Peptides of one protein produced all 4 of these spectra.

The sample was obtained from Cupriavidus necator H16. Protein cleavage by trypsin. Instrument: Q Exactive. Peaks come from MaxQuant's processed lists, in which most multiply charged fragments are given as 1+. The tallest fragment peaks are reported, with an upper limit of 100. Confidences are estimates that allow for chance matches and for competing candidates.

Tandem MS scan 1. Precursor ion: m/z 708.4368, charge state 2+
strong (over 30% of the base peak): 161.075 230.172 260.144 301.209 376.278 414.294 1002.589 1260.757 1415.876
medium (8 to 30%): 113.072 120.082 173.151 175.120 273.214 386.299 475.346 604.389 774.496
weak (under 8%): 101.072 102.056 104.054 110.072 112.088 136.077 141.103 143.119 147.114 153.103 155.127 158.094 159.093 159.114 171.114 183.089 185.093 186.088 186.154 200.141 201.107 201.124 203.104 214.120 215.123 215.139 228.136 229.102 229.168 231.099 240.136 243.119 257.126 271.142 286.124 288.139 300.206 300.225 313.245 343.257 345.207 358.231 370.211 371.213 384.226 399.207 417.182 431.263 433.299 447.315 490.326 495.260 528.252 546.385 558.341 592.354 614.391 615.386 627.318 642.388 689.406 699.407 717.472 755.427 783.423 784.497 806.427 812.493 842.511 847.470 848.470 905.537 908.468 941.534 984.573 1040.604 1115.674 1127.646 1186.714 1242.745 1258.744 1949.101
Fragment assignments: 376.278 y1 +K[+229.1629]; 475.346 y2 +V; 604.389 y3 +E; 717.472 y4 +I; 774.496 y5 +G; 905.537 y6 +M; 1002.589 y7 +P; 1115.674 y8 +L; 558.341 y8²⁺; 301.209 b1 +[+229.1629]-A; 414.294 b2 +L; 642.388 b4 +PM; 699.407 b5 +G; 812.493 b6 +I; 941.534 b7 +E; 1040.604 b8 +V; 984.573 y7-H2O; 273.214 a1; 386.299 a2; 614.391 a4; 784.497 a6; 1415.876 p; 286.124 internal PMG; 399.207 internal LPMG; 528.252 internal PMGIE; 627.318 internal PMGIEV; 102.056 imm. E; 104.054 imm. M; 230.172 intact tag
Candidates: {"[+229.1629]-ALPMGIEVK[+229.1629]": "almost certain"}

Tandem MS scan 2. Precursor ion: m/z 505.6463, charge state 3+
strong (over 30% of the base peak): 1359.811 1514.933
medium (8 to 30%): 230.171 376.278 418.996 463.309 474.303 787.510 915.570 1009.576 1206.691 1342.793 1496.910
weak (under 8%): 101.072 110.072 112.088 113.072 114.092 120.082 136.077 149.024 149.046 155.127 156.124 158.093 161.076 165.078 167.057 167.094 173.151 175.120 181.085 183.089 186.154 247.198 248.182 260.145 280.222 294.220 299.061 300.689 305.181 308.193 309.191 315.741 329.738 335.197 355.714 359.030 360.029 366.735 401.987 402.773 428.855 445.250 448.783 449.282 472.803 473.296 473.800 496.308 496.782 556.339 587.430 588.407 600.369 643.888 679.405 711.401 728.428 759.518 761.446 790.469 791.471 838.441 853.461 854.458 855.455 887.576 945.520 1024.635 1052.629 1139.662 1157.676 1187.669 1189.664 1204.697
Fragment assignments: 376.278 y1 +K[+229.1629]; 463.309 y2 +S; 600.369 y3 +H; 300.689 y3²⁺; 728.428 y4 +Q; 587.430 b1 +[+229.1629]-K[+229.1629]; 294.220 b1²⁺; 329.738 b2²⁺ +A; 787.510 b3 +E; 915.570 b4 +Q; 1052.629 b5 +H; 1139.662 b6 +S; 711.401 y4-NH3; 355.714 y4-H2O²⁺; 449.282 b4-H2O²⁺; 759.518 a3; 887.576 a4; 1024.635 a5; 1514.933 p; 101.072 imm. Q; 110.072 imm. H; 230.171 intact tag
Candidates: {"[+229.1629]-K[+229.1629]AEQHSK[+229.1629]": "almost certain"}

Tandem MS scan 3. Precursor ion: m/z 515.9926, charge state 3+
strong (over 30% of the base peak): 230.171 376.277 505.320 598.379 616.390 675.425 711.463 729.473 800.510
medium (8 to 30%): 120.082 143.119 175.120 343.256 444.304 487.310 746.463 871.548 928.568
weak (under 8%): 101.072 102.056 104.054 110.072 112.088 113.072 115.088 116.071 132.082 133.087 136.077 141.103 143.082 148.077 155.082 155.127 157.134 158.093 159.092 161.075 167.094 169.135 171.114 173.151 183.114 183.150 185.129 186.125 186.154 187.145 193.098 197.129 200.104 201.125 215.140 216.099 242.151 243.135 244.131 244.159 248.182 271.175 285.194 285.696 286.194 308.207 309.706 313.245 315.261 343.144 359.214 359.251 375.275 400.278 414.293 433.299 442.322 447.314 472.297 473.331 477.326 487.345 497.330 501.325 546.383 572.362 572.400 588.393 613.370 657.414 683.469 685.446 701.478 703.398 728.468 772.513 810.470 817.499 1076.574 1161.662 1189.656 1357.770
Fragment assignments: 376.277 y1 +K[+229.1629]; 505.320 y2 +E; 309.706 y3²⁺ +L; 675.425 y4 +G; 746.463 y5 +A; 817.499 y6 +A; 343.256 b1 +[+229.1629]-L; 444.304 b2 +T; 616.390 b4 +AT; 729.473 b5 +L; 800.510 b6 +A; 871.548 b7 +A; 928.568 b8 +G; 359.251 y1-NH3; 487.310 y2-H2O; 244.159 y2-H2O²⁺; 657.414 y4-H2O; 497.330 b3-H2O; 598.379 b4-H2O; 711.463 b5-H2O; 315.261 a1; 487.345 a3; 588.393 a4; 701.478 a5; 772.513 a6; 115.088 internal AA-CO; 143.082 internal AA; 143.119 internal GL-CO; 157.134 internal LA-CO; 171.114 internal GL; 185.129 internal LA; 187.145 internal TL-CO; 197.129 internal TL-H2O; 200.104 internal AAG; 215.140 internal TL; 242.151 internal AGL; 243.135 internal LE; 102.056 imm. E; 230.171 intact tag
Candidates: {"[+229.1629]-LTATLAAGLEK[+229.1629]": "almost certain"}

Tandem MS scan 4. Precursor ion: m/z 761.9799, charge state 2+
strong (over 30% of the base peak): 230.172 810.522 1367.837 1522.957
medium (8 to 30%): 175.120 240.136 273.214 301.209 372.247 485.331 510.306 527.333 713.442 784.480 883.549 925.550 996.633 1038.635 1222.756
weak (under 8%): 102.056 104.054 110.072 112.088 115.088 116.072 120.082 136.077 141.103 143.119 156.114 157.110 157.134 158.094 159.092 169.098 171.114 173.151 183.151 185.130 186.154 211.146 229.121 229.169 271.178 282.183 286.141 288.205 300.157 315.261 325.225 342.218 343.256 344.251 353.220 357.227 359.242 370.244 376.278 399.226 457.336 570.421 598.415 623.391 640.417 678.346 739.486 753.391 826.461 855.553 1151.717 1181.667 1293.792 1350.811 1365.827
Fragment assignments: 175.120 y1 +R; 288.205 y2 +I; 359.242 y3 +A; 527.333 y5 +PA; 640.417 y6 +I; 739.486 y7 +V; 370.244 y7²⁺; 810.522 y8 +A; 925.550 y9 +D; 1038.635 y10 +I; 1151.717 y11 +L; 1222.756 y12 +A; 301.209 b1 +[+229.1629]-A; 372.247 b2 +A; 485.331 b3 +L; 598.415 b4 +I; 713.442 b5 +D; 784.480 b6 +A; 883.549 b7 +V; 996.633 b8 +I; 157.110 y1-H2O; 158.094 y1-NH3; 271.178 y2-NH3; 342.218 y3-NH3; 510.306 y5-NH3; 623.391 y6-NH3; 273.214 a1; 344.251 a2; 457.336 a3; 570.421 a4; 855.553 a7; 1522.957 p; 141.103 internal PA-CO; 143.119 internal AV-CO; 157.134 internal AL-CO; 169.098 internal PA; 171.114 internal AV; 183.151 internal IP-CO; 185.130 internal AL; 211.146 internal IP; 229.121 internal ID; 240.136 internal PAA; 282.183 internal IPA; 286.141 internal DAV; 300.157 internal IDA; 353.220 internal IPAA; 399.226 internal IDAV; 112.088 imm. R-NH3; 230.172 intact tag
Candidates: {"[+229.1629]-AALIDAVIPAAIR": "almost certain"}

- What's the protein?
  Glycine dehydrogenase (decarboxylating) (gcvP, Q0K5P3).

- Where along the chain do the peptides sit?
  AALIDAVIPAAIR (51-63), ALPMGIEVK (205-213), LTATLAAGLEK (380-390), KAEQHSK (652-658).

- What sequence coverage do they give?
  They cover 4% of the protein, 40 of its 976 residues.